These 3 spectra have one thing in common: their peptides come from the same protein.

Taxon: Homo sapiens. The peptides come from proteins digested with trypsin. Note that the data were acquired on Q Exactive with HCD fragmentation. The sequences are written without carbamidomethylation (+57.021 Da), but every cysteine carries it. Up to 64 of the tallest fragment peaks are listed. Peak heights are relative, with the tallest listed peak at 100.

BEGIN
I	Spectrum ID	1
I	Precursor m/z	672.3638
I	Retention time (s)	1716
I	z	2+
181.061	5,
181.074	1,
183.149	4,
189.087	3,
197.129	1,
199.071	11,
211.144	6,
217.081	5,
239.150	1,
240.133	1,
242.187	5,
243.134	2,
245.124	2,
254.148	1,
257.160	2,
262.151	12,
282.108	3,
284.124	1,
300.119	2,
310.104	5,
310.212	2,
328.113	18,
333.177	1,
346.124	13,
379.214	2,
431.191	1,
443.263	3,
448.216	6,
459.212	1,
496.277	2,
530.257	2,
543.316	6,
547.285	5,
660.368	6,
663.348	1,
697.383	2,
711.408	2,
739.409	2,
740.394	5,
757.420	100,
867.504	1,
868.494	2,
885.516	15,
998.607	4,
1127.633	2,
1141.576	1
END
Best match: ESELKPLVGESR
Reliability: 99%
Runners-up: nothing close
Marked peaks:
757.420 y7
328.113 b3-H2O
885.516 y8
346.124 b3
262.151 y2
199.071 b2-H2O
448.216 y4
211.144 internal PL
660.368 y6
547.285 y5
217.081 b2
740.394 y7-NH3
242.187 internal LK
998.607 y9
183.149 internal PL-CO
189.087 a2
443.263 y8^2
379.214 y7^2
530.257 y5-NH3
310.212 internal PLV
245.124 y2-NH3
1127.633 y10
496.277 internal PLVGE
739.409 y7-H2O
243.134 internal EL
868.494 y8-NH3
431.191 y4-NH3
459.212 b4
867.504 y8-H2O

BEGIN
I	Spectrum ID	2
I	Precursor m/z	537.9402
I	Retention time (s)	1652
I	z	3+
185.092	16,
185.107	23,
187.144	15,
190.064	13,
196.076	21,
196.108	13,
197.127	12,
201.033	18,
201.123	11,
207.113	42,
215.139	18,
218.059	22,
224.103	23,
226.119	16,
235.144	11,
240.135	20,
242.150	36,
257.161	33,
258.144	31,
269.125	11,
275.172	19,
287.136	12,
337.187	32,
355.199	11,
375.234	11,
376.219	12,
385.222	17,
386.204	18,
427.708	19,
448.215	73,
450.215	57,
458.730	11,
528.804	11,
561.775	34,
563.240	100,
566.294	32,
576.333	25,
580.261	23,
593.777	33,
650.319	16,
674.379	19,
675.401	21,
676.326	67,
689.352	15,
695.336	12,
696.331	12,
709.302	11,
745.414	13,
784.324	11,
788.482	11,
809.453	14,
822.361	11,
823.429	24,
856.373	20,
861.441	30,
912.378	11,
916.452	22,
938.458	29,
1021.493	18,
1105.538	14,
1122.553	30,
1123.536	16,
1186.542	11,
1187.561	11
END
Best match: GLAAITM(ox)DKEYQQK
Reliability: 99%
Runners-up: nothing close
Marked peaks:
242.150 b3
561.775 y9-CH4SO^2
593.777 y9^2
257.161 y2-H2O
566.294 y4
258.144 y2-NH3
938.458 y7
823.429 y6
275.172 y2
386.204 y3-NH3
1021.493 y8-CH4SO
385.222 y3-H2O
650.319 y10^2
695.336 y5
1186.542 y9

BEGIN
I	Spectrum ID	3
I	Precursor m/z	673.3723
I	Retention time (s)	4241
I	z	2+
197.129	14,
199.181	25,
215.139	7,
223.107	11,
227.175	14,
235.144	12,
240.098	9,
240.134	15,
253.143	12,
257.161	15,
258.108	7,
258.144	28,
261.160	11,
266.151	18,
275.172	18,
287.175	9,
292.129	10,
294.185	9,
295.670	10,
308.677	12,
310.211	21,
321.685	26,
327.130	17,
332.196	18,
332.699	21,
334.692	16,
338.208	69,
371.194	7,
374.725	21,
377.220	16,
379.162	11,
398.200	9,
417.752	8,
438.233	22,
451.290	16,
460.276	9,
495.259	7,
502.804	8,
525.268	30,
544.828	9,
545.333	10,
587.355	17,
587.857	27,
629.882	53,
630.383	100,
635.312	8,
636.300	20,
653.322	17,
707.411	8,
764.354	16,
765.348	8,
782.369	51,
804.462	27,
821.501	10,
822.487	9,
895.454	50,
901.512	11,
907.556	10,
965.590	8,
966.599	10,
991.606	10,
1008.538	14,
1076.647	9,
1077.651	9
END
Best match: (pyro)-QIILLEQSYQK
Reliability: 99%
Runners-up: nothing close
Marked peaks:
338.208 b3
782.369 y6
895.454 y7
525.268 y4
258.144 y2-NH3
438.233 y3
310.211 a3
636.300 y5-NH3
275.172 y2
653.322 y5
764.354 y6-H2O
451.290 b4
257.161 y2-H2O
1008.538 y8
197.129 a2
379.162 internal QSY
765.348 y6-NH3
635.312 y5-H2O
371.194 internal LEQ

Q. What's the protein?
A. Intermembrane lipid transfer protein VPS13C (VPS13C, Q709C8).